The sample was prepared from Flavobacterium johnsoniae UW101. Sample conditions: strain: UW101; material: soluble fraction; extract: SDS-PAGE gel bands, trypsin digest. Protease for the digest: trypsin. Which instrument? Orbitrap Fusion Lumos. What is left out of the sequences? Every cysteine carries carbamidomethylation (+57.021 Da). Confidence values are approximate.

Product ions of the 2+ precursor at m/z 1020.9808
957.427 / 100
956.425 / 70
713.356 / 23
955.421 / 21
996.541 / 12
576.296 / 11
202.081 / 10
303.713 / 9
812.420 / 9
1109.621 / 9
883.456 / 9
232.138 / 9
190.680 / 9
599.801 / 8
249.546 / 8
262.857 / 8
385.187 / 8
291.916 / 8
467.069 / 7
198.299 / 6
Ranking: {"NSESGFYM[Oxidation]ILAVHNSVEK": "probable"}
Modified residues: oxidation on M8 | Formula: C89H137N23O30S | Monoisotopic mass: 2039.9622 Da | Mass error: -7.4 ppm | Explained intensity: 23% | Bonds covered: 7 of 17 | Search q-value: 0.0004 | Protein match: SprD (sprD, A1E5U4) | Protein's organism: Flavobacterium johnsoniae | Observed mass: 2039.947 Da | Residues the ladder does not order: N1-S2, E3-M8, N14-K18
Peak identities:
202.081: b2
576.296: y5
713.356: y6
812.420: y7
883.456: y8
996.541: y9
1109.621: y10